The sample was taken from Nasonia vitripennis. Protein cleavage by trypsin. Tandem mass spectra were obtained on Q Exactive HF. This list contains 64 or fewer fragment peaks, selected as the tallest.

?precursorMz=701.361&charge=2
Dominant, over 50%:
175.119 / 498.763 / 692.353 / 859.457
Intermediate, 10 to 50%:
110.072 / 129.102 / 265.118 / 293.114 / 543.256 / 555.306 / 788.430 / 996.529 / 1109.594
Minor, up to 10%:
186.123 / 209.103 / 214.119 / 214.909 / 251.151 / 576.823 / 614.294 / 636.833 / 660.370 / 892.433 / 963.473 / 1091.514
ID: EYLHAQEEVKR
Estimated confidence: confident
Not ruled out: none
Modified residues: none
Molecular formula: C61H96N18O20
Calculated monoisotopic mass: 1400.7048 Da
Intensity explained: 87%
Bond coverage: 7 of 10
Organism: Nasonia vitripennis
Residues whose order the peaks leave open: E7-K10
Marked peaks:
- y1, 175.12
- y5, 660.37
- y6, 788.43
- y7, 859.46
- y8, 996.53
- y8 2+, 498.76
- y9, 1109.59
- y9 2+, 555.31
- y10 2+, 636.83
- b2, 293.11
- b4, 543.26
- b5, 614.29
- a2, 265.12
- parent-H2O 2+, 692.35
- int. HA, 209.10
- int. LH, 251.15
- imm(H), 110.07